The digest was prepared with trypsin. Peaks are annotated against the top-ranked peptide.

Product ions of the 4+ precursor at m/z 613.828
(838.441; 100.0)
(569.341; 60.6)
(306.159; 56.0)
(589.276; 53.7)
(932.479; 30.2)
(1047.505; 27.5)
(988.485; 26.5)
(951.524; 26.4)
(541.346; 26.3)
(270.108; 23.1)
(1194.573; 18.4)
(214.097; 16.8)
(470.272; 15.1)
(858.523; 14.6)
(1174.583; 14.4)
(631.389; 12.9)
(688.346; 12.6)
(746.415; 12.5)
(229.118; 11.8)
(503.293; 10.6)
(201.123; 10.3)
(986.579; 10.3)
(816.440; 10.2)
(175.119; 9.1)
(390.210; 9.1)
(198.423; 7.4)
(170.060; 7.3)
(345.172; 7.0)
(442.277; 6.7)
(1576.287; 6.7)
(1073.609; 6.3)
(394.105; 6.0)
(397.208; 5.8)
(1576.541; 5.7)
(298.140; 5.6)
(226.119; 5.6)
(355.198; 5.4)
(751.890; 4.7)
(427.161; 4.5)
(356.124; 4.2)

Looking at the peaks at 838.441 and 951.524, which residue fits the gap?
Observed 113.083, residue mass 113.084, matched to leucine or isoleucine (L/I).

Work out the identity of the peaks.
m/z 175.12: y1
m/z 306.16: y2
m/z 589.28: y5
m/z 688.35: y6
m/z 816.44: y7
m/z 988.49: y9
m/z 1174.58: y11
m/z 470.27: b4
m/z 569.34: b5
m/z 838.44: b8
m/z 951.52: b9
m/z 442.28: a4
m/z 541.35: a5
m/z 201.12: int DI-CO
m/z 229.12: int DI
m/z 270.11: int PGD

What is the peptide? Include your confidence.
1) ARELVPGDIVEVSVGDKVPADMR 0.99

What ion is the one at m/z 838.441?
Identity of m/z 838.441: b8 - the first 8 residues (ARELVPGD), charge 1+.

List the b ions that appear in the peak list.
b4, b5, b8 and b9.